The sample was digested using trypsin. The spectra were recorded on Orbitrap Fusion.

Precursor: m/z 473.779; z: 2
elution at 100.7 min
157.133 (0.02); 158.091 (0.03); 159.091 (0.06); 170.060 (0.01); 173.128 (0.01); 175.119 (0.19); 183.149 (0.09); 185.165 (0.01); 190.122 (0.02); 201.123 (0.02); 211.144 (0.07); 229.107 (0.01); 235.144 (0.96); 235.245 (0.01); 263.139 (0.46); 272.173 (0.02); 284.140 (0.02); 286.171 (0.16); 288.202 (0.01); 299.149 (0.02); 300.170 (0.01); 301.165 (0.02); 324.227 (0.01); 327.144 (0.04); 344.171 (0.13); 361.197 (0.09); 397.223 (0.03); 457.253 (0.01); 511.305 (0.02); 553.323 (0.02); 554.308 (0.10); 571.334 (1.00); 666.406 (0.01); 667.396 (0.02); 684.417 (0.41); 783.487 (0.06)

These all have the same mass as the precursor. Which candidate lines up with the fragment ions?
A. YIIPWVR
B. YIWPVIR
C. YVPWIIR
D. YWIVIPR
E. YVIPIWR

Best fit: E
The number of matched b and y ions is 2 for A, 3 for B, 5 for C, 3 for D and 7 for E.

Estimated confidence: 99%
Peaks accounted for: y1-NH3 158.091, immonium W 159.091, y1 175.119, internal IP-CO 183.149, internal IP 211.144, a2 235.144, b2 263.139, internal IW-CO 272.173, y4²⁺ 286.171, internal IW 300.170, internal IPI 324.227, y2-NH3 344.171, y2 361.197, internal PIW 397.223, y3-NH3 457.253, y4-H2O 553.323, y4-NH3 554.308, y4 571.334, y5-NH3 667.396, y5 684.417, y6 783.487